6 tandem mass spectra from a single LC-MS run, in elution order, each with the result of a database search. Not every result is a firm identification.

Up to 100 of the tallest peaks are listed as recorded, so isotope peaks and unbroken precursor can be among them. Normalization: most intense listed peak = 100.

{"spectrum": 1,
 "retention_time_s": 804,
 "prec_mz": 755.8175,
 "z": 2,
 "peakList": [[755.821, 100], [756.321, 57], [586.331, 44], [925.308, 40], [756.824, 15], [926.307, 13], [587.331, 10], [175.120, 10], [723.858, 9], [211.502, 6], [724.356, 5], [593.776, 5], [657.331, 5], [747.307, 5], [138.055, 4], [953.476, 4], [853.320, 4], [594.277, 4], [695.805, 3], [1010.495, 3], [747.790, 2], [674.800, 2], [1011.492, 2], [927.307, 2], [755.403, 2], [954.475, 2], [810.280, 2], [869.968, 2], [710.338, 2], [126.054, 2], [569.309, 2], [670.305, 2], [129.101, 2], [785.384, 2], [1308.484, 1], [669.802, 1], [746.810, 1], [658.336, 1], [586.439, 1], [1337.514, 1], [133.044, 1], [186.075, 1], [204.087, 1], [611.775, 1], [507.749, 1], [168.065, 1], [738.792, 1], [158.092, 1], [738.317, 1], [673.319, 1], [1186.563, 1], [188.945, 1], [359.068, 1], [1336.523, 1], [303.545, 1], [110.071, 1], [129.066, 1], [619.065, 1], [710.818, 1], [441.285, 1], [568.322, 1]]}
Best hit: no confident match

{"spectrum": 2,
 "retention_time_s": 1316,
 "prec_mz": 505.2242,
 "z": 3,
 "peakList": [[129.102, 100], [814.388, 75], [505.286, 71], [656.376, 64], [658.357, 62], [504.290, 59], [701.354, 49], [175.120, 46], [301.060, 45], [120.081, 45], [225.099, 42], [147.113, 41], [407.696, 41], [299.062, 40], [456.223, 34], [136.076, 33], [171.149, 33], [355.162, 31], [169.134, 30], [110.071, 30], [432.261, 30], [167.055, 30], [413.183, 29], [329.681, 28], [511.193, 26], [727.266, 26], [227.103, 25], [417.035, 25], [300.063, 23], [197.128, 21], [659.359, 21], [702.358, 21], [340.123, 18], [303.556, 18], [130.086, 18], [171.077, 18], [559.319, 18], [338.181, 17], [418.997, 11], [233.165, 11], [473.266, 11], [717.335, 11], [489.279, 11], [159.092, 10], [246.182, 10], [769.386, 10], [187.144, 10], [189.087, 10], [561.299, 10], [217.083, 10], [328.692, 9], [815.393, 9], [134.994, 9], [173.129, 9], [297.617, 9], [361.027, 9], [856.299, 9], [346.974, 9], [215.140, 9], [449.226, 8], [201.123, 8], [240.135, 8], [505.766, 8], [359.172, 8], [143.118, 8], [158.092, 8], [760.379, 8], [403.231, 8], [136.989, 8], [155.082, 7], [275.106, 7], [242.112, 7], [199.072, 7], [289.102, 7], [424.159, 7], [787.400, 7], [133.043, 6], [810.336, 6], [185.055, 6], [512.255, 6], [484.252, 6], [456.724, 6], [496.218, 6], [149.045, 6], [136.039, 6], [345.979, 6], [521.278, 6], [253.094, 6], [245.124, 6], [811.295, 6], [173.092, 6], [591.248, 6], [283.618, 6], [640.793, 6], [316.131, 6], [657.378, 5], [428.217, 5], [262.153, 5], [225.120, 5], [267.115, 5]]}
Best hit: SHDGNTDEPEWVK - confident
Peak assignments: Imm-H (110.071) | y1-H2O (129.102) | y1-NH3 (130.086) | y1 (147.113) | Imm-W (159.092) | b2 (225.099) | y2 (246.182) | b6-H2O++ (297.617) | y5++ (329.681) | b3 (340.123) | int. PEW (413.183) | int. HDGN (424.159) | y3 (432.261) | b5 (511.193) | int. PEWV (512.255) | y4 (561.299) | y5 (658.357) | y5 isotope (659.359) | b7 (727.266) | y6-H2O (769.386) | y6 (787.400)

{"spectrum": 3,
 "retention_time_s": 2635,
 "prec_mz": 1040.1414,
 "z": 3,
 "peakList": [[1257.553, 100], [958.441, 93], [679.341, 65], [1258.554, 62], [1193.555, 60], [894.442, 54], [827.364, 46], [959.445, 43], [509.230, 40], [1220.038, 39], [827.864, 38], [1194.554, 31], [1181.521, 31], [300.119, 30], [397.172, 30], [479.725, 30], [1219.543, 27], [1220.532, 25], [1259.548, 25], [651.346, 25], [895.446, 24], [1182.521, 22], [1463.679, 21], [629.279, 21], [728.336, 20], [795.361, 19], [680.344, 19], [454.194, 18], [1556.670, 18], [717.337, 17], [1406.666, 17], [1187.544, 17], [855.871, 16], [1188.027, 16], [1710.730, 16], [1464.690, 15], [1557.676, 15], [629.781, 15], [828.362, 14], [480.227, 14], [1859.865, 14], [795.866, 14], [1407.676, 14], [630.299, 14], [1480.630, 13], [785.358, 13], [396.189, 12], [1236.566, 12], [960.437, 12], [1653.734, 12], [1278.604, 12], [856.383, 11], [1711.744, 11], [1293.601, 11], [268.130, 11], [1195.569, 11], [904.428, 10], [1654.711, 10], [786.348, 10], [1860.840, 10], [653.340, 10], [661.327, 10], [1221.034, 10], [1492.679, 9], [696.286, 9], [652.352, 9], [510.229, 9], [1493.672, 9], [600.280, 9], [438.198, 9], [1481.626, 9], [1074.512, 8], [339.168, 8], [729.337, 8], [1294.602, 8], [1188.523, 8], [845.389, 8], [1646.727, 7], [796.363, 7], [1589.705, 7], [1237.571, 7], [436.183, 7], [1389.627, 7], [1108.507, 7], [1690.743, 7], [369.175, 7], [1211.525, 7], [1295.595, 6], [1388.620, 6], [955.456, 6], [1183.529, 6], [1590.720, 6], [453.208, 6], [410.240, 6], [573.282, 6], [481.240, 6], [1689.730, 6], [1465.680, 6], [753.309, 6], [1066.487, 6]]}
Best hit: M(+15.99)KIGSGFLSGGGGTGSSGGSGSGGGGSGGGGGGGSSGRR - unlikely
Peak assignments: y12++ (481.240) | y11 (904.428) | y16 (1219.543)

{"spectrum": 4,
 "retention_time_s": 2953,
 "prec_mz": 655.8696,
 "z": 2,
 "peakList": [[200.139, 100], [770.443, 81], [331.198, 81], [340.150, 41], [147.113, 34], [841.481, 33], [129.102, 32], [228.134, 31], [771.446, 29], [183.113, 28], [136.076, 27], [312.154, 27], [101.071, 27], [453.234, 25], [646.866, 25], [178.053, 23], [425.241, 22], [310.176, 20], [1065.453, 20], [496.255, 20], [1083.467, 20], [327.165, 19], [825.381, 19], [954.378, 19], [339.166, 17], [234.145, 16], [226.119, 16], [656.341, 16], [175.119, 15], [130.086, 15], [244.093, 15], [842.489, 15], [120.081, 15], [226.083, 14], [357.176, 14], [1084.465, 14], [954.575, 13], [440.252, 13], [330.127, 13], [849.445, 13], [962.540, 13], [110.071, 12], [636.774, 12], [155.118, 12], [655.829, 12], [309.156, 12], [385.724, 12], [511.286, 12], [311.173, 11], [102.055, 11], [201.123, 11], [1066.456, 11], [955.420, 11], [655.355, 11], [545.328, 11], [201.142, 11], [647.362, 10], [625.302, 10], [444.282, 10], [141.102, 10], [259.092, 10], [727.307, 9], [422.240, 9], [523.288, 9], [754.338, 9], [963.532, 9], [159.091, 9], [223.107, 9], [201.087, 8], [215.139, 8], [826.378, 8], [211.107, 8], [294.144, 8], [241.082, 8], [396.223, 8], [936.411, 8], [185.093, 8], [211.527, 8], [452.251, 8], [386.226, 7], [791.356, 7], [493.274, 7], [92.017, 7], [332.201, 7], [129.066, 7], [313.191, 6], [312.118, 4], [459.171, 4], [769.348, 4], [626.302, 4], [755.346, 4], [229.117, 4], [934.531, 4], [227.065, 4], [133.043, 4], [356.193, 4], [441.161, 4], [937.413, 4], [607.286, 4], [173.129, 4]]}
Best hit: QN(+0.98)LLAPQTLPSK - confident
Peak assignments: a1 (101.071) | y1-H2O (129.102) | y1-NH3 (130.086) | y1 (147.113) | b2-H2O (226.083) | b2-NH3 (227.065) | y2 (234.145) | b2 (244.093) | int. PQT-H2O (309.156) | y3-H2O (313.191) | int. PQT (327.165) | y3 (331.198) | y3 isotope (332.201) | b3-H2O (339.166) | b3-NH3 (340.150) | b3 (357.176) | y7++ (385.724) | y7++ isotope (386.226) | int. PQTL (440.252) | y4 (444.282) | b4-H2O (452.251) | b4-NH3 (453.234) | b5-H2O (523.288) | y5 (545.328) | parent-H2O++ (646.866) | parent-H2O++ isotope (647.362) | y7 (770.443) | y7 isotope (771.446) | y8 (841.481) | y8 isotope (842.489) | b8-H2O (849.445) | b9-H2O (962.540)

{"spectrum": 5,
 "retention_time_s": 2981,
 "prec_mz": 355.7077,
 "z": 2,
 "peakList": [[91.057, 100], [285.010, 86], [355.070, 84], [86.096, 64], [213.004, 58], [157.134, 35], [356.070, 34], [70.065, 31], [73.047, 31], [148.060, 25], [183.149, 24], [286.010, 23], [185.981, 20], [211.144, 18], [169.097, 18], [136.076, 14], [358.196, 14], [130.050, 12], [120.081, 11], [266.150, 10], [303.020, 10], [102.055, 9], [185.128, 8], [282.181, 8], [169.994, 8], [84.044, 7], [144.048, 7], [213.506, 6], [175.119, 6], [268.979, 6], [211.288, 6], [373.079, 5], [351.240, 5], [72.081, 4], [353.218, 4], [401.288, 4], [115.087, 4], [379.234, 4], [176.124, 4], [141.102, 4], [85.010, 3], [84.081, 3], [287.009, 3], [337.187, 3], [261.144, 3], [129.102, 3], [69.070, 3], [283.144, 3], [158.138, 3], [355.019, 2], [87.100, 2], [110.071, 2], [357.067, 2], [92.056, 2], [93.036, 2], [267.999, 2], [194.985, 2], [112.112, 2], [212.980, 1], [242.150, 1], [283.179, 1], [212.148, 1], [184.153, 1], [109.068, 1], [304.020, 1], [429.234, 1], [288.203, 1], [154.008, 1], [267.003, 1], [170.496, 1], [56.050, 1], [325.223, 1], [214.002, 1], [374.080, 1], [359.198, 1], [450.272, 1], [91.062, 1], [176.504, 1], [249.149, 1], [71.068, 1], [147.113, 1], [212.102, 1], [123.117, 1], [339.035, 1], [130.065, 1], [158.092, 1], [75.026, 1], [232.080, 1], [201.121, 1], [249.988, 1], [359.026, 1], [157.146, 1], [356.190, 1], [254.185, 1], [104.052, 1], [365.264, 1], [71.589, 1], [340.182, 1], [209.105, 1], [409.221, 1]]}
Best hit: ALPAPIE - possible
Peak assignments: Imm-P (70.065) | Imm-P isotope (71.068) | Imm-E-H2O (84.044) | Imm-L/I (86.096) | Imm-L/I isotope (87.100) | Imm-E (102.055) | y1-H2O (130.050) | y1 (148.060) | a2 (157.134) | a2 isotope (158.138) | b2 (185.128) | a3 (254.185) | y2 (261.144) | int. PAP (266.150) | b3 (282.181) | a4 (325.223) | y3-H2O (340.182) | b4 (353.218) | y3 (358.196) | y3 isotope (359.198) | int. LPAP (379.234) | y4 (429.234) | b5 (450.272)

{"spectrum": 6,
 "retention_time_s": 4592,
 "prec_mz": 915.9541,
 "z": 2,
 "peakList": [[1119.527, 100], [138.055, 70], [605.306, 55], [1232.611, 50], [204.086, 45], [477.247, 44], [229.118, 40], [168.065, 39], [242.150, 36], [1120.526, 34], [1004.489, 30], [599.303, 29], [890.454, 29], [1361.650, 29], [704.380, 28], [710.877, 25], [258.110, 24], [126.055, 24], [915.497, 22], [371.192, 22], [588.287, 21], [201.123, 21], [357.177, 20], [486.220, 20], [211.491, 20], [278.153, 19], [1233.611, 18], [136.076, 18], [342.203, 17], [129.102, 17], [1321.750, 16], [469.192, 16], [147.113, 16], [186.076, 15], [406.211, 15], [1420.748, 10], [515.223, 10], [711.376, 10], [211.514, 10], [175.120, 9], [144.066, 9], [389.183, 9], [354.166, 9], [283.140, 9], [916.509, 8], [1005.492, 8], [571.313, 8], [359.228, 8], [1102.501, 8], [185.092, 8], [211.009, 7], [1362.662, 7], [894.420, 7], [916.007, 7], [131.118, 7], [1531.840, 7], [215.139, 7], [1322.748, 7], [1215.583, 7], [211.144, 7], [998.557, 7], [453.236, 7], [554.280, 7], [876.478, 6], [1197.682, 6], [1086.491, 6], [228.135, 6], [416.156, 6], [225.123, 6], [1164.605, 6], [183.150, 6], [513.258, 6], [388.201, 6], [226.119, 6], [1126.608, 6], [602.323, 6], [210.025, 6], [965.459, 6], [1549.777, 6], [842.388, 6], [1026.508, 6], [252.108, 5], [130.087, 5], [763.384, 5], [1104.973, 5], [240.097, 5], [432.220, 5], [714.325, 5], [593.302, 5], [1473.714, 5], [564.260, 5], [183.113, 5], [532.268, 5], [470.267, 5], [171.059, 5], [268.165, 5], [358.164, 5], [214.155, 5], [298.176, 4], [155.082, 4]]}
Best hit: LDLQEIN(+0.98)NWVQAQMK - probable; else LDLQEINN(+0.98)WVQAQMK - unlikely
The site of the modification is ambiguous.
Peak assignments for the leading candidate: y1-H2O (129.102) | y1-NH3 (130.087) | y1 (147.113) | a2 (201.123) | int. LQ-CO (214.155) | int. VQ (228.135) | b2 (229.118) | int. QE-H2O (240.097) | int. LQ (242.150) | int. QE (258.110) | y2 (278.153) | b3 (342.203) | int. DLQ (357.177) | int. LQE (371.192) | y3-H2O (388.201) | y3-NH3 (389.183) | y3 (406.211) | int. N(+0.98)NW (416.156) | b4-NH3 (453.236) | b4 (470.267) | y4 (477.247) | int. DLQE (486.220) | int. N(+0.98)NWV (515.223) | y5-NH3 (588.287) | b5 (599.303) | y5 (605.306) | y6 (704.380) | y7 (890.454) | y8 (1004.489) | y8 isotope (1005.492) | y9-NH3 (1102.501) | y9 (1119.527) | y9 isotope (1120.526) | y10-NH3 (1215.583) | y10 (1232.611) | y10 isotope (1233.611) | y11 (1361.650) | y11 isotope (1362.662)

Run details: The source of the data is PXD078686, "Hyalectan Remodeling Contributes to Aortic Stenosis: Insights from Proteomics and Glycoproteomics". The origin of the sample is Homo sapiens. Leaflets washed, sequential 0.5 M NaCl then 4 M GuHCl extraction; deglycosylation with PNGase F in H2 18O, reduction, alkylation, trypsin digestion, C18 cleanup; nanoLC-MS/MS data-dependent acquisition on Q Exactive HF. The sample: material: aortic valve leaflet; extract: 4 M guanidine hydrochloride extract (core matrisome), deglycosylated. Proteolysis: trypsin. Spectra were acquired by HCD fragmentation; the instrument was Q Exactive HF.